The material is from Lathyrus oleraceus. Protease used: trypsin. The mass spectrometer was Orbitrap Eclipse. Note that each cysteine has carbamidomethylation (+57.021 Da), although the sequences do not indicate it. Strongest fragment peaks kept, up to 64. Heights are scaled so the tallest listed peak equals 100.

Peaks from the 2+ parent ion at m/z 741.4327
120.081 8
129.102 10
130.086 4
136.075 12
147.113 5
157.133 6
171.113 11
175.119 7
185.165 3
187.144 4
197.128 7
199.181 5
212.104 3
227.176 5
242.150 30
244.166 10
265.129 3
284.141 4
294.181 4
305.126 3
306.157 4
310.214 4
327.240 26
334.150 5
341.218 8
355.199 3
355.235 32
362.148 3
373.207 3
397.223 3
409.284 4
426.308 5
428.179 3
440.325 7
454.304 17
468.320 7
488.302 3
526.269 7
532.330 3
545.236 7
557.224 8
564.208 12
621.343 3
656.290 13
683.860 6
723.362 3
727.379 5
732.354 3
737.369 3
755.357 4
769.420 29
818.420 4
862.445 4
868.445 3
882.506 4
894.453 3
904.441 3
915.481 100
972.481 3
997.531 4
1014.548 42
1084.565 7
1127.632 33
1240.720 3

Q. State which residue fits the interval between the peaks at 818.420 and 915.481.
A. Between the peaks lies a gap of 97.061, matching proline (P), for which the residue mass is 97.053.

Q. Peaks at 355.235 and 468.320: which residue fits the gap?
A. Observed difference: 113.085. Matching residue: leucine or isoleucine (L/I). Residue mass: 113.084.

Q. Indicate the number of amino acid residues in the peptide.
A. The peptide has 14 residues.

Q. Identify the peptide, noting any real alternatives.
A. LGAIIVPNSEEVLK (confident, 99%)

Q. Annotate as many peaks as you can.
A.
y8: 915.481
y9: 1014.548
y10: 1127.632
b4: 355.235
b3: 242.150
a4: 327.240
internal PNSEEV: 656.290
b2: 171.113
y1-H2O: 129.102
internal PNSEE: 557.224
a5: 440.325
b5: 468.320
internal VP: 197.128
internal II-CO: 199.181
y1: 147.113
internal II: 227.176
y7: 818.420
y9-NH3: 997.531
y1-NH3: 130.086
internal IVP: 310.214
internal PNSE: 428.179
internal PN: 212.104
y11: 1240.720
y4: 488.302

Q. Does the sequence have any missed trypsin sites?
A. No site was missed.

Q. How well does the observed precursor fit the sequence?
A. theoretical_mz=741.4323; error=+0.5 ppm.

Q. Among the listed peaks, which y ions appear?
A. y1, y4, y7, y8, y9, y10 and y11.